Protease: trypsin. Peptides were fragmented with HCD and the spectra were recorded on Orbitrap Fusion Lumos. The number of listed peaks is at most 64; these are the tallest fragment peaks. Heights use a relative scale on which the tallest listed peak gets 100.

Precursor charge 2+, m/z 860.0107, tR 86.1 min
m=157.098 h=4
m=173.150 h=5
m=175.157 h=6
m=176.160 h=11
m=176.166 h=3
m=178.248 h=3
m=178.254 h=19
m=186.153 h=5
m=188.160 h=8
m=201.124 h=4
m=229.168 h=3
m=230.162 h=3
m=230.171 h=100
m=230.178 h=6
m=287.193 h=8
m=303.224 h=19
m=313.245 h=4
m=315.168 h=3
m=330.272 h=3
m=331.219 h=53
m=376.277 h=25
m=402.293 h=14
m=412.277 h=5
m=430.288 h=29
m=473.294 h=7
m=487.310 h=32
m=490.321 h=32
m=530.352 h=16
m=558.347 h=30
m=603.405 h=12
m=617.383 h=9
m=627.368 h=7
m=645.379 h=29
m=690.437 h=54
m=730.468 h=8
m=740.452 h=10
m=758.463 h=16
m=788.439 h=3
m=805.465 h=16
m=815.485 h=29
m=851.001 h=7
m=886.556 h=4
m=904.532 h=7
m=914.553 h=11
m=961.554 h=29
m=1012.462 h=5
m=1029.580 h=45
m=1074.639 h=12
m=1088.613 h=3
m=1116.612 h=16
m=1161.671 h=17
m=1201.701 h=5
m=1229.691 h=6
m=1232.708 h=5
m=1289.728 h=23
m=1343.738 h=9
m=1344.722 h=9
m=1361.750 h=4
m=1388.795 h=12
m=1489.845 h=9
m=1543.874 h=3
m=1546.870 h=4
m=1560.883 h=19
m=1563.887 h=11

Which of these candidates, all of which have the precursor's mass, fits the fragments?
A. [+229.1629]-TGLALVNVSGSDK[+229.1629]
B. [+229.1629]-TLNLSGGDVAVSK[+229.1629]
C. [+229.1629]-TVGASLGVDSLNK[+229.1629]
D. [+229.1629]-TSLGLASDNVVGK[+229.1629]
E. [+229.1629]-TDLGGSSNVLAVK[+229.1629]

Answer: C
Matched ions (b and y): 4 for A, 10 for B, 24 for C, 4 for D and 4 for E.

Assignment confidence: 0.99
Fragment ions:
- 230.17: tag ion
- 690.44: y4
- 331.22: b1
- 1029.58: b9
- 490.32: y2
- 487.31: b3
- 558.35: b4
- 961.55: y7
- 430.29: b2
- 815.49: b7
- 645.38: b5
- 376.28: y1
- 1289.73: y11
- 303.22: a1
- 1161.67: y9
- 758.46: b6
- 805.47: y5
- 1116.61: b10
- 530.35: a4
- 402.29: a2
- 1388.80: y12
- 603.41: y3
- 1074.64: y8
- 914.55: b8
- 740.45: b6-H2O
- 1343.74: b12
- 617.38: a5
- 730.47: a6
- 627.37: b5-H2O
- 851.00: parent-H2O^2
- 904.53: y6
- 473.29: y2-NH3
- 1229.69: b11
- 1232.71: y10
- 412.28: b2-H2O
- 1201.70: a11
- 886.56: a8
- 157.10: internal VG
- 201.12: internal SL
- 315.17: internal SLN
- 788.44: y5-NH3
- 1088.61: a10